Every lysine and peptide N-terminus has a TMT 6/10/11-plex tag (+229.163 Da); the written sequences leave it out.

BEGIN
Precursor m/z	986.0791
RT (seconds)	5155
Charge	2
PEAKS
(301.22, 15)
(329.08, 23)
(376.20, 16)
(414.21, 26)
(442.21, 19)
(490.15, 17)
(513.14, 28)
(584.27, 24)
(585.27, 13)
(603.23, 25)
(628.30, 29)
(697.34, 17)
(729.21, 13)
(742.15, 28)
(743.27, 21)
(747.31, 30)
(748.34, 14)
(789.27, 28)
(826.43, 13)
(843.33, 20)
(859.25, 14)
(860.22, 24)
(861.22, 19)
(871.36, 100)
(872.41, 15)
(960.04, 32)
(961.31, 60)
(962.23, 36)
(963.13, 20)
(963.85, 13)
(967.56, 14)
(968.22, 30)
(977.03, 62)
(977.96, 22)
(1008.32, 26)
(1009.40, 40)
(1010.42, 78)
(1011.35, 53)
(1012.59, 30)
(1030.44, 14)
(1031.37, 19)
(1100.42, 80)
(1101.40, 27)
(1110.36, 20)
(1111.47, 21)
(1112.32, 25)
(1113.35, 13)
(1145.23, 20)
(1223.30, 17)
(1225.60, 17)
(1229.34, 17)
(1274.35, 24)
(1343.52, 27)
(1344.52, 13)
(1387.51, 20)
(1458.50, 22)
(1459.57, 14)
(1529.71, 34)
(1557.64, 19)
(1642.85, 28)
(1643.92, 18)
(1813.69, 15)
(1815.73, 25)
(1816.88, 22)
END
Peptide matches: {"VIGENEPLTSVLNK": 0.99}
Share of listed intensity explained: 42%
Protein match: Dedicator of cytokinesis protein 5 (DOCK5, Q9H7D0)
Taxon: Homo sapiens
Neutral mass: 1970.144 Da
Cleavage: one end was not made by the enzyme
Ion assignments: y(1) (376.20), y(2) (490.15), y(3) (603.23), y(5) (789.27), y(8) (1100.42), y(9) (1229.34), y(10) (1343.52), y(12) (1529.71), y(13) (1642.85), b(1) (329.08), b(2) (442.21), b(4) (628.30), b(5) (742.15), b(6) (871.36), b(7) (968.22), a(1) (301.22), a(2) (414.21), a(6) (843.33), parent-H2O^2 (977.03), b(6) iso1 (872.41), y(8) iso1 (1101.40), y(10) iso1 (1344.52), y(13) iso1 (1643.92)

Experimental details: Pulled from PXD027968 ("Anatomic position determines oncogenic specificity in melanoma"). Sample from Homo sapiens. Sample details: strain: WM3918; material: melanoma cells; genotype: CRKL overexpression; extract: anti-V5 immunoprecipitation; multiplexed groups: V5-tagged CRKL bait (6 replicates) and untagged CRKL control (5 replicates). The peptides result from digestion with trypsin. Recorded with CID fragmentation (instrument: Orbitrap Fusion Lumos). Fragment tolerance: 0.5 m/z.